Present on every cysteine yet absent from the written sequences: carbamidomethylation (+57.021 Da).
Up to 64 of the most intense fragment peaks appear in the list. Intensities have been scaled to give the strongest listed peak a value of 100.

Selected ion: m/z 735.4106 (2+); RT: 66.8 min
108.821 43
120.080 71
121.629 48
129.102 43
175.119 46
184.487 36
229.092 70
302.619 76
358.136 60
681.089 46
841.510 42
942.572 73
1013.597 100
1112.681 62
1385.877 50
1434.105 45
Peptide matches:
- NNEVATQALQLLR [very strong, 99%]
Modifications: none | Theoretical neutral mass: 1468.7998 Da | Precursor mass error: +4.7 ppm | Share of listed intensity explained: 50% | Bond coverage: 6 of 12 | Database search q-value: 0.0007 | Protein's organism: Aspergillus brasiliensis | Observed mass: 1468.807 Da | Order not shown by the fragments: Q7-L12
Fragment annotation: y1 at 175.119; b2 at 229.092; b3 at 358.136; y7 at 841.510; y8 at 942.572; y9 at 1013.597; y10 at 1112.681

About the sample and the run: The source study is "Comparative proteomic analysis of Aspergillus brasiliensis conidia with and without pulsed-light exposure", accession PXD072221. The sample comes from Aspergillus brasiliensis CBS 101740. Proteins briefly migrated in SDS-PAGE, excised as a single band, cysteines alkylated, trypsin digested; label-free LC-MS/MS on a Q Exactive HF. Digest: trypsin. Spectrometer: Q Exactive HF.